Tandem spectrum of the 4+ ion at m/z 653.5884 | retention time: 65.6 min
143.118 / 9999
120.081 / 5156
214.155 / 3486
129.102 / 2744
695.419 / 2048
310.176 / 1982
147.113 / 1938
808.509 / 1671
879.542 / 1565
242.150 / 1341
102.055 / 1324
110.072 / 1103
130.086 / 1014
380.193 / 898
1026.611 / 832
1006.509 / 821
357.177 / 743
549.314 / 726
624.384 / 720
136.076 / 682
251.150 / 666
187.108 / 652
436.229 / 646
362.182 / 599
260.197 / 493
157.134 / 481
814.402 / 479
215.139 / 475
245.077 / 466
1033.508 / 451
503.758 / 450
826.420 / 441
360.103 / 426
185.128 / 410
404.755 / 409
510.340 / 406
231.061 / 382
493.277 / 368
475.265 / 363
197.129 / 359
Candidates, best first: {"[+57.0215]-LADVDKDGLLDDEEFALANHLIK": "65%"}
Measured neutral mass: 2610.324 Da
Fragment assignments: 102.055 = imm E | 110.072 = imm H | 120.081 = imm F | 129.102 = y1-H2O | 130.086 = y1-NH3 | 143.118 = a1 | 147.113 = y1 | 157.134 = internal AL-CO | 185.128 = internal AL | 214.155 = a2 | 231.061 = internal DD | 242.150 = b2 | 245.077 = internal DE | 251.150 = internal HL | 260.197 = y2 | 357.177 = b3 | 360.103 = internal DDE | 404.755 = y7²⁺ | 436.229 = internal LANH | 510.340 = y4 | 624.384 = y5 | 695.419 = y6 | 808.509 = y7 | 814.402 = b7 | 879.542 = y8 | 1026.611 = y9

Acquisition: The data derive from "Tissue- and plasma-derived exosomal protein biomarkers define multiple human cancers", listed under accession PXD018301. The study covers Homo sapiens and Mus musculus. Sample details: strain: 4T1 (breast cancer cell line); material: exosomes from cell culture supernatant; extract: sequential ultracentrifugation, tryptic digest. The digestion used trypsin. The peptide ions were fragmented by HCD.